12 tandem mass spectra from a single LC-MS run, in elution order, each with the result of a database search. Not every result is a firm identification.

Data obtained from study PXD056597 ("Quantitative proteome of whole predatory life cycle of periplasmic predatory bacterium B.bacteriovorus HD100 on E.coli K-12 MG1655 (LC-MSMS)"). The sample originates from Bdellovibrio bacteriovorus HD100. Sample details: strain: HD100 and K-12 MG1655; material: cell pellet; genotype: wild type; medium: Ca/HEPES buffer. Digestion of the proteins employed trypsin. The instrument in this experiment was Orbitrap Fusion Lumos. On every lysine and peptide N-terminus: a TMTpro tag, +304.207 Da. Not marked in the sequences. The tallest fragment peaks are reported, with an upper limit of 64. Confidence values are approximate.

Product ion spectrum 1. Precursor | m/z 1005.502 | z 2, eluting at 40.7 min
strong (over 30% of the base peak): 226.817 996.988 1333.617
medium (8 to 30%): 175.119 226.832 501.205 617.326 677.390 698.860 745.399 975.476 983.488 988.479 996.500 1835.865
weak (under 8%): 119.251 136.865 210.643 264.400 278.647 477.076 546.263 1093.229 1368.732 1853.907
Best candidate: no confident match
Neutral mass: 2008.989 Da

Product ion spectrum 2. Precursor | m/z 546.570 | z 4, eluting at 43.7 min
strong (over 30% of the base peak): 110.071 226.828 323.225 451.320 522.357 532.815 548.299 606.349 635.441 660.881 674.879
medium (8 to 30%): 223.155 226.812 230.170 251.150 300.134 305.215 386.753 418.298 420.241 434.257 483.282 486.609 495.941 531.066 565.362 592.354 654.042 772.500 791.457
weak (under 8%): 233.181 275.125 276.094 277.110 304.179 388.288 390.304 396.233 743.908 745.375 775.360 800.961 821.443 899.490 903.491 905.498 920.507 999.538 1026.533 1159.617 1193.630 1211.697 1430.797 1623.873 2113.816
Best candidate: unassigned
Neutral mass: 2182.251 Da

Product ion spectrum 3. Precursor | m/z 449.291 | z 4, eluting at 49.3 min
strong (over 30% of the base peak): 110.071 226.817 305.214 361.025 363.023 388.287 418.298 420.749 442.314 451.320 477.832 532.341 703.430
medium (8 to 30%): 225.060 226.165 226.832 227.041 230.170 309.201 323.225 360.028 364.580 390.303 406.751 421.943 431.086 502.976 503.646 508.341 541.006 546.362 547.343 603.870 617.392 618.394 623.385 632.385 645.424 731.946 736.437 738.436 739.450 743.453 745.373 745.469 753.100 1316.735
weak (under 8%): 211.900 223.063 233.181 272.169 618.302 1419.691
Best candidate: LLGDHAKK
Confidence in the match: secure
Bonds covered: 7 of 7; Source protein: 3-oxoacyl-[acyl-carrier-protein] synthase 2 (fabF, Q6MLJ9); Protein positions: 331-338; Neutral mass: 1793.135 Da
Fragment annotation: 703.430 is b4, 451.320 is y1, 477.832 is y3 2+, 110.071 is immonium H, 442.314 is y2 2+, 305.214 is whole tag, 418.298 is b1, 420.749 is b5 2+, 390.303 is a1, 546.362 is y4 2+, 364.580 is y4 3+, 632.385 is y6 2+, 226.165 is y1 2+, 603.870 is y5 2+, 623.385 is y6-H2O 2+

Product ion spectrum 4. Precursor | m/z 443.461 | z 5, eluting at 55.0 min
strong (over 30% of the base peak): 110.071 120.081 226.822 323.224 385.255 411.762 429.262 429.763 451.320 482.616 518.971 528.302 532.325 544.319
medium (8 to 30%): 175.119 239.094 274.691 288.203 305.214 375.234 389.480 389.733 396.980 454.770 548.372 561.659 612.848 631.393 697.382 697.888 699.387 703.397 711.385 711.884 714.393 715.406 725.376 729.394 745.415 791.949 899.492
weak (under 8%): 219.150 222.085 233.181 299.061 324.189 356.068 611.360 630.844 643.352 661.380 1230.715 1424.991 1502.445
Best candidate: unassigned
Neutral mass: 2212.269 Da

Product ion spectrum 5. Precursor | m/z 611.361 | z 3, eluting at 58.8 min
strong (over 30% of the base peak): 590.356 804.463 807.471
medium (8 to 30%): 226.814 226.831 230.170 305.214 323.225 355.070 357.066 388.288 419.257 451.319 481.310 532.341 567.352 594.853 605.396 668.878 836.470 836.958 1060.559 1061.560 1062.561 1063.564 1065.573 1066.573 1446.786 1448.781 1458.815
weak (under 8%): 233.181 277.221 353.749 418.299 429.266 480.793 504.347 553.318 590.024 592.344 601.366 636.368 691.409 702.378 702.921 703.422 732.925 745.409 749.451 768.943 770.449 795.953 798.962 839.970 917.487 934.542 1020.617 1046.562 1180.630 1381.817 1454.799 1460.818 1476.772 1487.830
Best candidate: no peptide assigned
Neutral mass: 1831.061 Da

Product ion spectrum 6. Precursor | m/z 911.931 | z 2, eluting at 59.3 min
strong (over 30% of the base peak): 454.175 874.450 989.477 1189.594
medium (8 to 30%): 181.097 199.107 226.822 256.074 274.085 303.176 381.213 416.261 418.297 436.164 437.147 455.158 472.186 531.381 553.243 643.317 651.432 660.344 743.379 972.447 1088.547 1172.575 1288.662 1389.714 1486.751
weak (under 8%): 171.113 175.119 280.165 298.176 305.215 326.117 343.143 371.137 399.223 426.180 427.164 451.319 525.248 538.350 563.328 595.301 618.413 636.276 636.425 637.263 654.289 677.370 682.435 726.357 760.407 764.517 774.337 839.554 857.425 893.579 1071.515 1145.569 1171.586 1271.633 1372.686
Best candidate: none found
Neutral mass: 1821.847 Da

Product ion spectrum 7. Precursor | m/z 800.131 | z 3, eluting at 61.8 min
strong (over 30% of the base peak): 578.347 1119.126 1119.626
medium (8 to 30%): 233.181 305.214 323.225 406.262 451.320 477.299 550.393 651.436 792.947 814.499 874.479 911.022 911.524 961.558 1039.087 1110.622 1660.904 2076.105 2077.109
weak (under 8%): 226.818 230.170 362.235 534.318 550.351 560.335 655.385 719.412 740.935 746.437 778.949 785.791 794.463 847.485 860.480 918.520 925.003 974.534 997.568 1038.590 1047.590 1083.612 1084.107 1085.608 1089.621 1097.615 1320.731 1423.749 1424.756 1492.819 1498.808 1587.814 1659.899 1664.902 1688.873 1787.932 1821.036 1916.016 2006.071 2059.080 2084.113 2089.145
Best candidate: M(ox)NKEIATATYTVK
Confidence in the match: uncertain
Neutral mass: 2397.371 Da
Fragment annotation: 451.320 is y1, 651.436 is y3, 814.499 is y4, 550.393 is y2, 792.947 is b9 2+, 874.479 is b10 2+, 305.214 is whole tag, 925.003 is b11 2+, 794.463 is p-NH3 3+, 974.534 is b12 2+

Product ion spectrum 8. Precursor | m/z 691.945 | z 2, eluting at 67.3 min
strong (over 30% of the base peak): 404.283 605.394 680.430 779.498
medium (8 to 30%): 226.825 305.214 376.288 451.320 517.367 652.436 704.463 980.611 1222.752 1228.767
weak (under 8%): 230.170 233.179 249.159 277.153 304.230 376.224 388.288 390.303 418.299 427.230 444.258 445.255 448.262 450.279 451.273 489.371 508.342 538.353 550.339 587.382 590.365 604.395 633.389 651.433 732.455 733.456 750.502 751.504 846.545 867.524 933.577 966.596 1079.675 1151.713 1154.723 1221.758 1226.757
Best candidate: LSQVLSK
Confidence in the match: uncertain
Neutral mass: 1381.875 Da
Fragment annotation: 605.394 is a3, 704.463 is a4, 305.214 is whole tag, 451.320 is y1, 418.299 is b1, 732.455 is b4, 538.353 is y2, 633.389 is b3, 651.433 is y3, 390.303 is a1, 750.502 is y4

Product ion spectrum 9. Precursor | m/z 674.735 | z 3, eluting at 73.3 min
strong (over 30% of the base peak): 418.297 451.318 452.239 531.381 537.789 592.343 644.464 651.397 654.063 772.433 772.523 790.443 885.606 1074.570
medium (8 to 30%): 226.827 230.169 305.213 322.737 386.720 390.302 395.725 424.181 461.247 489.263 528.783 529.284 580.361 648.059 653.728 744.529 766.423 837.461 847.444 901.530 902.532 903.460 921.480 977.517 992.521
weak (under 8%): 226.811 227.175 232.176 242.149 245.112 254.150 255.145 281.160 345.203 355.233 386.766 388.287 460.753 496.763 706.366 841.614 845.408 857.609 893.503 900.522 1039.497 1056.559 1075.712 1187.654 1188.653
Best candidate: no reliable match
Neutral mass: 2021.183 Da

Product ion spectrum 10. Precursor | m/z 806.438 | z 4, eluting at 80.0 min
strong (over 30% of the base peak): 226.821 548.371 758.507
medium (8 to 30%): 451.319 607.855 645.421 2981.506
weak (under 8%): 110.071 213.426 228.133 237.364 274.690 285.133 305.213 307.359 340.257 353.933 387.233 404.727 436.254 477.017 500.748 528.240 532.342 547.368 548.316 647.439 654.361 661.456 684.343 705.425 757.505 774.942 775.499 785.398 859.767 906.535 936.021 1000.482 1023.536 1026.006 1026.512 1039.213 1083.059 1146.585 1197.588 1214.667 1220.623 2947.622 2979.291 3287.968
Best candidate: MAFMNTPDYKNEIQFHVPK
Confidence in the match: secure
Bonds covered: 9 of 18; Source protein: Protein kinase domain-containing protein (Bd2345, Q6MKP3); Protein positions: 416-434; Neutral mass: 3221.723 Da
Fragment annotation: 548.371 is y2, 451.319 is y1, 654.361 is b3, 1146.585 is b14 2+, 110.071 is immonium H, 274.690 is y2 2+, 785.398 is b4, 1026.512 is b12 2+ isotope, 1000.482 is b6, 305.213 is whole tag, 436.254 is b1, 647.439 is y3, 1026.006 is b12 2+
Likely also present: VQLIPSSQGAVQMNLPK [z=3] - 532.342 is b2, 645.421 is b3, 661.456 is y3, 758.507 is b4, 775.499 is y4, 906.535 is y5

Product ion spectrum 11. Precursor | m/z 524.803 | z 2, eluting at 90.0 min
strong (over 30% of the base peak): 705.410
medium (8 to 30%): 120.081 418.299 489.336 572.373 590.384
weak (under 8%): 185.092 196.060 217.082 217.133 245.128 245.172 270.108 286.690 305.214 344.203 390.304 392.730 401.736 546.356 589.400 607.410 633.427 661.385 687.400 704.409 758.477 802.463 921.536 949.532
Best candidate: no confident match
Neutral mass: 1047.591 Da

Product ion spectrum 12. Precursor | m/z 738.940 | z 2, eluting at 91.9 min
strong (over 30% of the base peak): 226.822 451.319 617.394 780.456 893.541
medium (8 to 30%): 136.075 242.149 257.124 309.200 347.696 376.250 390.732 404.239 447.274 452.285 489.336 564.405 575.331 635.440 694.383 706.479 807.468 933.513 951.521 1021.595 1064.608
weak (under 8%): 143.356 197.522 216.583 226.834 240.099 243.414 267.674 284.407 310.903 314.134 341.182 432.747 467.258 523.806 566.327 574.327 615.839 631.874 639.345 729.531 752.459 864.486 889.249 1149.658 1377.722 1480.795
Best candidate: ALQYIQQLVP
Confidence in the match: probable
Bonds covered: 7 of 9; Source protein: Alkaline serine protease, subtilase family (Bd3857, Q6MGR5); Protein positions: 400-409; Neutral mass: 1475.865 Da
Fragment annotation: 780.456 is b4, 893.541 is b5, 617.394 is b3, 1021.595 is b6, 136.075 is immonium Y, 489.336 is b2, 376.250 is b1, 1149.658 is b7, 752.459 is a4
Likely also present: FNQIGSLTETLAAIK [z=3] - 451.319 is y1, 564.405 is y2, 566.327 is b2, 635.440 is y3, 694.383 is b3, 706.479 is y4, 807.468 is b4, 864.486 is b5, 951.521 is b6, 1064.608 is b7